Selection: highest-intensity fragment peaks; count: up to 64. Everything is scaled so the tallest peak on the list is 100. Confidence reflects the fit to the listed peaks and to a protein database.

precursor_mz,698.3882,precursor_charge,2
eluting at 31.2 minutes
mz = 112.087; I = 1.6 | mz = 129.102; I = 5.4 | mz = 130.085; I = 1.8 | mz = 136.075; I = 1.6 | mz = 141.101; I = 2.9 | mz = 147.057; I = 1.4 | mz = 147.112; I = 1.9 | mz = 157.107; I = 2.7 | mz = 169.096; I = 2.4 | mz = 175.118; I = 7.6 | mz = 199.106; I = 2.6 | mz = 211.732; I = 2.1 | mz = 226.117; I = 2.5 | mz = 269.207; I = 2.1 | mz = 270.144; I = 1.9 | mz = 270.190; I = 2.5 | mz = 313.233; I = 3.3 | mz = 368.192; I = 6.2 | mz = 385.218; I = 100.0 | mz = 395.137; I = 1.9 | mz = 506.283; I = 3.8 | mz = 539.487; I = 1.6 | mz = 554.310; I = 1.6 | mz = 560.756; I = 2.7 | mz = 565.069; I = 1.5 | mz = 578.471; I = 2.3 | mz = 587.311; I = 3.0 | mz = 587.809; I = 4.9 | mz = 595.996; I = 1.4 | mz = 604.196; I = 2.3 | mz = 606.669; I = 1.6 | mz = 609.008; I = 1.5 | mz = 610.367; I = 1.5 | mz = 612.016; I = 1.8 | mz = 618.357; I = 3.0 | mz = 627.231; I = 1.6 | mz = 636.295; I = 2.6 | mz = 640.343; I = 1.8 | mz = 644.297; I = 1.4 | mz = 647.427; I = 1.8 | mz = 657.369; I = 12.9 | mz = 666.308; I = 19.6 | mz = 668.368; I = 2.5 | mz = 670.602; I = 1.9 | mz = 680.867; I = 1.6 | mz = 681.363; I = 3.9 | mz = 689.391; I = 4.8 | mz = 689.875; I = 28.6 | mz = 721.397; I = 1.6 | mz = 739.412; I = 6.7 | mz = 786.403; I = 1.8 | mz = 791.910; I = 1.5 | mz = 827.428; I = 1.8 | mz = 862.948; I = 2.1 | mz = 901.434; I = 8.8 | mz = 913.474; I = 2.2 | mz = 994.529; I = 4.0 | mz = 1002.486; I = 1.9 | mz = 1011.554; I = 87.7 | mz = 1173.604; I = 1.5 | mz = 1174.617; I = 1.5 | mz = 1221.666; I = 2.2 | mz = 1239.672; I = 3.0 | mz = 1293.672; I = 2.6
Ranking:
1) RLDPKEPLGSQR	99%
Mods: none | Formula: C59H102N20O19 | Calculated mass: 1394.7630 Da | Precursor error: -0.8 ppm | Bond coverage: 6 of 11 | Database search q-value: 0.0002 | Precursor neutral mass: 1394.762 Da
Identified fragments:
* 112.09 = immonium R-17
* 157.11 = y1-18
* 175.12 = y1
* 270.19 = b2
* 368.19 = b3-17
* 385.22 = b3
* 506.28 = y9(2+)
* 610.37 = b5
* 640.34 = y6-17
* 657.37 = y6
* 689.39 = p-18(2+)
* 689.88 = p-17(2+)
* 721.40 = b6-18
* 739.41 = b6
* 786.40 = y7
* 994.53 = y9-17
* 1011.55 = y9
* 1221.67 = b11
* 1239.67 = y11

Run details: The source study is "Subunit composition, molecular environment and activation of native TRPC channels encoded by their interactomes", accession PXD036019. Organisms in this study: Mus musculus and Rattus norvegicus. Conditions of this sample: material: brain plasma membrane-enriched fraction; genotype: TRPC1 knockout; treatment: affinity purification with anti-TRPC1 antibodies (1A+1B); extract: solubilised in ComplexioLyte CL-91. Proteins were cut into peptides with trypsin.